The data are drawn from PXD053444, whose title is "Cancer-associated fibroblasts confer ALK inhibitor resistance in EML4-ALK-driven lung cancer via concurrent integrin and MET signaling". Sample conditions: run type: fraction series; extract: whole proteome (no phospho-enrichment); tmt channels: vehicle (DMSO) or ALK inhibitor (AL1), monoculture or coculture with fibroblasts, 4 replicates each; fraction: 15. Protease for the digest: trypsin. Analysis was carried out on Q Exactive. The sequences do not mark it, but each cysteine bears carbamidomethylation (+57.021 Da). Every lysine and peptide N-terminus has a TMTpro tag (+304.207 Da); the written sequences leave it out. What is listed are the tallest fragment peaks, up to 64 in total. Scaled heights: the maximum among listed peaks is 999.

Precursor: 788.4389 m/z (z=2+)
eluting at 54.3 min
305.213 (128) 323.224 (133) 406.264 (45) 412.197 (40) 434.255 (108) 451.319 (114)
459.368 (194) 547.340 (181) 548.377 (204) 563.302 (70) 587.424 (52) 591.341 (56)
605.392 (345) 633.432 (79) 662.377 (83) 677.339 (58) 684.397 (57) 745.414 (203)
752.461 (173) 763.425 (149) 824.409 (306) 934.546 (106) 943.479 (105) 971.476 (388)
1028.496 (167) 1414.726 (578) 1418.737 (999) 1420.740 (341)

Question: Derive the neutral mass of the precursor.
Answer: (m/z − 1.00728) × 2 = 1574.863 Da.

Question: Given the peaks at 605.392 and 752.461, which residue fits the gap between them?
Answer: The gap comes to 147.069. The residue that fits is phenylalanine (F), residue mass 147.068.

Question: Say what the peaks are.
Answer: 305.213 (intact tag) | 406.264 (a1) | 434.255 (b1) | 451.319 (y1) | 563.302 (b2) | 605.392 (y3) | 677.339 (b3) | 752.461 (y4) | 824.409 (b4) | 943.479 (a5) | 971.476 (b5) | 1028.496 (b6)

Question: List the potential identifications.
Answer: EENFFGPK
ID confidence: 99%
Other contenders: none

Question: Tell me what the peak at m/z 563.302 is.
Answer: m/z 563.302 represents b2, namely the first 2 residues (EE), charge 1+.

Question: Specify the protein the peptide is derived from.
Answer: Insulin-like growth factor 2 mRNA-binding protein 1 (IGF2BP1, Q9NZI8), residues 476 to 483.

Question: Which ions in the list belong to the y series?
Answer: y1, y3 and y4.